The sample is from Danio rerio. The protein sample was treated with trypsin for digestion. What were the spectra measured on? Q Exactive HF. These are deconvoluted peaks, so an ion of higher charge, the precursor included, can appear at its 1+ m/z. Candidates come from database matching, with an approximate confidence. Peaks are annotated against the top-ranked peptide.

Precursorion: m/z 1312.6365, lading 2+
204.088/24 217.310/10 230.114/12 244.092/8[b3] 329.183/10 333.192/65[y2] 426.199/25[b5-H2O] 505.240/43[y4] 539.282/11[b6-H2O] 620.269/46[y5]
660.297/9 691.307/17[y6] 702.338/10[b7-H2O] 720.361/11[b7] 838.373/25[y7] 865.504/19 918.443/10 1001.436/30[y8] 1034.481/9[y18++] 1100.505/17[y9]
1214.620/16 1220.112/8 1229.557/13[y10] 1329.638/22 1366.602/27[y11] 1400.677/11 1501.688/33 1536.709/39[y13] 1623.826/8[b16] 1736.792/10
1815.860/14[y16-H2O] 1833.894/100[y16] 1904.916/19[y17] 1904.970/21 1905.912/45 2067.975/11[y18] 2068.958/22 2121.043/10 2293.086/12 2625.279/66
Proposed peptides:
* ADGLSLYAPSLGLHEVYFAN(deam)GDWK (confidence 99%)
Molecular formula: C122H174N28O37
Monoisotopic mass: 2623.2595 Da
Matched intensity: 60%
Bonds covered: 14 of 23
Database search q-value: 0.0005
Measured neutral mass: 2623.258 Da
Residues whose order the peaks leave open: A1-G3, L4-L6, P9-L11, G12-L13, G21-D22, W23-K24